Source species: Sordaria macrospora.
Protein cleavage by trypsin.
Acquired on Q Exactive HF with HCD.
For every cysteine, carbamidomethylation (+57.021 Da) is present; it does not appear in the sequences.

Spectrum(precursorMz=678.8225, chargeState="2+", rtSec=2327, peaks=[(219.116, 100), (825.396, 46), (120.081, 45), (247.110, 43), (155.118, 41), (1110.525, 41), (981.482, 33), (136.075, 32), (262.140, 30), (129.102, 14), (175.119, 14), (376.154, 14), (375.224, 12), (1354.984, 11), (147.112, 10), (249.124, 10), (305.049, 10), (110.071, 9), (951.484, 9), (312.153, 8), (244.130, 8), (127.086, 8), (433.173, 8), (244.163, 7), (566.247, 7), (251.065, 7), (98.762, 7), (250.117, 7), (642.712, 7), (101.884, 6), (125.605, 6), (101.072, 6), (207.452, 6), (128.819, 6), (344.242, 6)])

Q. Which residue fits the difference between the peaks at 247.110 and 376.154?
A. The observed gap, 129.044, agrees with the residue mass of glutamate (E), 129.043.

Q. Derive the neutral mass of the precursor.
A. Subtract 1.00728 from the m/z and multiply the result by 2: 1355.630 Da.

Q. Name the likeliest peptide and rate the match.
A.
#1 M(ox)VEGVFSSEIDK (99%)

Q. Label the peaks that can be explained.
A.
immonium F: 120.081
y1-18: 129.102
y1: 147.112
a2: 219.116
y2-18: 244.130
b2: 247.110
y2: 262.140
b3-64: 312.153
y3: 375.224
b3: 376.154
b4: 433.173
y7: 825.396
y9: 981.482
y10: 1110.525

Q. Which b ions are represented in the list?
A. b2, b3 and b4.

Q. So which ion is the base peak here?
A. For m/z 219.116, the assignment is a2: the first 2 residues (MV), charge 1+, minus CO.

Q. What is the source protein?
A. Importin subunit alpha (SMACR_03949, A0A8S9A354), residues 86 to 97.

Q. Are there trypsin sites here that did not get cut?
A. None present.